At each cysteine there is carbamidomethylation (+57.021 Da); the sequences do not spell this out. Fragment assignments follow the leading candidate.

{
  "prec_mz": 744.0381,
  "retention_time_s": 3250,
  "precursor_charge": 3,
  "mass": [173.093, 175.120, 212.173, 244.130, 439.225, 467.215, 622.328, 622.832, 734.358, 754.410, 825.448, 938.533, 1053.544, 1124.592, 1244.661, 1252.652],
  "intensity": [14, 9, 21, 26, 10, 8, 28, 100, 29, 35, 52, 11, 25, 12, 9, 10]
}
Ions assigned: 825.448 is y7 | 754.410 is y6 | 734.358 is b8 | 1053.544 is y9 | 173.093 is int AT | 1124.592 is y10 | 938.533 is y8 | 439.225 is y3 | 1252.652 is y12 | 175.120 is y1
Proposed peptides:
- ANSGHPGLPM[Oxidation]GAADIATTLYTR (0.90)
Modifications: oxidation on M10; Elemental formula: C95H152N28O32S; Monoisotopic mass: 2229.0848 Da; Precursor mass error: +3.4 ppm; Matched intensity: 52%; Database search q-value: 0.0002; Protein match: Transketolase (tkt, Q57BF3); Residues: 25-46

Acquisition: Source organism: Brucella abortus. The sample: strain: 104-M; material: cells. The protein sample was treated with trypsin for digestion. Acquisition instrument: Q Exactive.